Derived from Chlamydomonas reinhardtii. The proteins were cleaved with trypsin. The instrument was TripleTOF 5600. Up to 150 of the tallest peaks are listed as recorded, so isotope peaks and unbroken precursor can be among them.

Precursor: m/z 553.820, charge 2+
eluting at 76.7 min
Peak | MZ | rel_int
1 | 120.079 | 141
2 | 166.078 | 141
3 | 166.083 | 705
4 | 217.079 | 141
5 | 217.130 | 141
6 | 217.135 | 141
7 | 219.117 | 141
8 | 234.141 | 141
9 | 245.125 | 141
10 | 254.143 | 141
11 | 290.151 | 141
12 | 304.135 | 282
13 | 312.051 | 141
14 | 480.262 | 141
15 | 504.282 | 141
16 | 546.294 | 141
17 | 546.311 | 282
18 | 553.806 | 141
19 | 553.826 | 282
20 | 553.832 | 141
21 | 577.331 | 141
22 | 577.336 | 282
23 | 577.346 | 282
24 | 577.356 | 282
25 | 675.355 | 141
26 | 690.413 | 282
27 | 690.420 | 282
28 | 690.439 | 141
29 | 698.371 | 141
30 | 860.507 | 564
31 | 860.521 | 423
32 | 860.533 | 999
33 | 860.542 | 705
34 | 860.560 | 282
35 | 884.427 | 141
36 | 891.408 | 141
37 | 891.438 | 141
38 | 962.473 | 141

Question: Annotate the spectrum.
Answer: y2+ 234.141; y5+ 577.336; y6+ 690.420; y8+ 860.521; y9++ 504.282; b3+ 304.135; a2+ 219.117; immonium F 120.079

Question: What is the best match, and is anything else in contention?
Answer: VM[Oxidation]GLLPFVSK
P(correct): 99%

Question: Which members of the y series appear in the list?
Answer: y2, y5, y6, y8 and y9.